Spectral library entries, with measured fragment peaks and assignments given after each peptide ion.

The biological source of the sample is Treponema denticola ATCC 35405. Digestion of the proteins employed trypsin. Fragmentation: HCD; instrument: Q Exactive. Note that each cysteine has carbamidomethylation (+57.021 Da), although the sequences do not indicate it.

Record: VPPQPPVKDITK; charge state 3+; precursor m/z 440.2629
- 126.055	11%
- 129.102	57% "y1-18"
- 130.086	29% "y1-17"
- 147.113	31% "y1"
- 167.118	8% "internal-PP-28"
- 169.134	47% "a2"
- 195.113	7% "internal-PP"
- 197.129	21% "b2"
- 198.124	33% "internal-PQ-28"
- 201.124	7%
- 208.108	6%
- 226.119	80% "internal-PQ"
- 230.150	7% "y2-18"
- 248.161	23% "y2"
- 294.180	12% "b3"
- 323.172	20% "internal-PPQ"
- 361.245	13% "y3"
- 400.748	16% "y7^2+"
- 420.224	17% "internal-PPQP"
- 422.280	13%
- 430.239	9%
- 449.274	35% "y8^2+"
- 476.271	19% "y4"
- 504.300	8% "y9-18^2+"
- 504.793	7% "y9-17^2+"
- 519.293	11% "b5"
- 537.303	32% "internal-PPVKD"
- 553.339	6%
- 588.349	6% "a6"
- 604.366	18% "y5"
- 616.347	8% "b6"
- 622.394	7%
- 650.386	15% "internal-PPVKDI"
- 733.421	6%
- 751.431	10%
- 769.447	9%
- 800.487	34% "y7"
- 859.471	7%
- 879.535	7% "y8-18"
- 897.541	100% "y8"
Match probability: 99%

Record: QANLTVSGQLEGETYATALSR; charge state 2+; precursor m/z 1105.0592
- 155.082	10%
- 175.119	19% "y1"
- 182.093	12% "b2-18"
- 183.077	15% "b2-17"
- 186.088	11% "internal-AN"
- 200.103	37% "b2"
- 228.135	14% "internal-NL"
- 262.151	14% "y2"
- 296.136	20% "b3-18"
- 297.120	48% "b3-17"
- 311.172	25%
- 314.146	43% "b3"
- 365.182	10%
- 375.236	11% "y3"
- 382.209	26%
- 409.220	11% "b4-18"
- 410.200	14% "b4-17"
- 427.230	11% "b4"
- 446.273	15% "y4"
- 476.214	13%
- 492.257	16%
- 493.241	48%
- 494.230	9%
- 510.268	13% "b5-18"
- 511.252	22% "b5-17"
- 547.323	14% "y5"
- 592.311	16%
- 618.358	16% "y6"
- 657.359	9%
- 781.423	13% "y7"
- 882.468	26% "y8"
- 1068.533	54% "y10"
- 1197.578	40% "y11"
- 1310.661	32% "y12"
- 1438.725	10% "y13"
- 1495.741	48% "y14"
- 1564.762	10% "y15-18"
- 1582.773	100% "y15"
- 1681.843	38% "y16"
- 1782.890	33% "y17"
Match probability: 99%

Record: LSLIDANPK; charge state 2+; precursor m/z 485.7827
- 120.081	13%
- 127.050	8%
- 129.103	74% "y1-18"
- 130.086	15% "y1-17"
- 136.076	42%
- 147.113	25% "y1"
- 155.118	8%
- 173.129	62% "a2"
- 175.119	10%
- 183.114	13% "b2-18"
- 199.108	10%
- 199.180	16%
- 201.124	42% "b2"
- 204.134	9%
- 215.139	9%
- 226.155	20% "y2-18"
- 227.103	8%
- 229.118	10% "internal-ID"
- 235.119	20%
- 235.144	10%
- 240.134	9%
- 244.166	100% "y2"
- 255.145	10%
- 296.161	8%
- 296.197	16% "b3-18"
- 301.116	11% "internal-DAN"
- 341.183	17% "y3-17"
- 358.208	17% "y3"
- 369.177	8%
- 372.224	19%
- 400.230	26%
- 412.220	8% "y4-17"
- 414.200	8% "internal-IDAN"
- 429.246	28% "y4"
- 544.274	42% "y5"
- 622.366	8%
- 657.357	31% "y6"
- 740.443	8%
- 770.442	11% "y7"
- 857.475	12% "y8"
Match probability: 99%